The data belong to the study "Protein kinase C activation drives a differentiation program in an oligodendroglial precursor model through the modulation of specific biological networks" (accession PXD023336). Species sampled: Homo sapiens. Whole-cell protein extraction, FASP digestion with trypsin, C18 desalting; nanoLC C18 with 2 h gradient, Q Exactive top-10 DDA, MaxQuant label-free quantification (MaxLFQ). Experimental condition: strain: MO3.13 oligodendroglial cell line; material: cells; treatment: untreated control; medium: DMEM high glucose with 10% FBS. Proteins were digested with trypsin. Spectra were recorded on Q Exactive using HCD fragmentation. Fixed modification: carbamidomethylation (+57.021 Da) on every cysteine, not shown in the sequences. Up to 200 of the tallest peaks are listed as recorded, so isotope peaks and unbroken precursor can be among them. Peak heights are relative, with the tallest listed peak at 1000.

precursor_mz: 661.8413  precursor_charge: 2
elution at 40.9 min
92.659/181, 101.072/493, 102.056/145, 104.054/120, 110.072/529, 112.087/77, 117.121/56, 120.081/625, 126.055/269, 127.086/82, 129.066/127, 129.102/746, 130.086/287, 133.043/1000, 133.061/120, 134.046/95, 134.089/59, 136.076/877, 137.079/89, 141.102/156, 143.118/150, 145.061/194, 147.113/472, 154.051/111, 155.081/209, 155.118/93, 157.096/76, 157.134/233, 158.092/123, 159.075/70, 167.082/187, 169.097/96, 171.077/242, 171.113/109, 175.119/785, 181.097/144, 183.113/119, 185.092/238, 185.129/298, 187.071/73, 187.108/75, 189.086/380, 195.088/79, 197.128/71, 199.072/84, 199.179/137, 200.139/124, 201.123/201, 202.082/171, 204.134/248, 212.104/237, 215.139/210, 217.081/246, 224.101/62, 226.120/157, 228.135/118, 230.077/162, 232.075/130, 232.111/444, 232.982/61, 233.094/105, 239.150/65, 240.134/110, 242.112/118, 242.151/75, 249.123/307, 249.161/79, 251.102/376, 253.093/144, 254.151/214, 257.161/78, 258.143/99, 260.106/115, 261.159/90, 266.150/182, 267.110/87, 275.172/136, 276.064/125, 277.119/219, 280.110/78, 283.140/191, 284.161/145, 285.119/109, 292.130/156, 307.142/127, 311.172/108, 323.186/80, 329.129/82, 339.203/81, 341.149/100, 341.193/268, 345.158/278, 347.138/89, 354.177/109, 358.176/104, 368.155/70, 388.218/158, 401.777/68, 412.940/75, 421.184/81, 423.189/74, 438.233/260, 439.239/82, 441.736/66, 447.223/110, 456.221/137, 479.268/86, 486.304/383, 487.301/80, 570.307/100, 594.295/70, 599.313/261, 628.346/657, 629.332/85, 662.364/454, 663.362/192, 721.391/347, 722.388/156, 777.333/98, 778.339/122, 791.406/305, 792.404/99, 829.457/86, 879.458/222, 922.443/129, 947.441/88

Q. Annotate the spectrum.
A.
mz,ion
133.043,imm C(cam)
136.076,imm Y
129.102,y1-18
101.072,imm Q
147.113,y1
721.391,y6
185.129,b2
130.086,y1-17
345.158,b3
438.233,y3
157.134,a2
879.458,y8
722.388,y6 iso1
275.172,y2
258.143,y2-17
134.046,imm C(cam) iso1
137.079,imm Y iso1
439.239,y3 iso1
257.161,y2-18

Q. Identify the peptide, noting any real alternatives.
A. IACVSAPSVYQK
Probability: 99%

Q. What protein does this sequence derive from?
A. EEF1A lysine methyltransferase 1 (EEF1AKMT1, Q8WVE0), residues 77 to 88.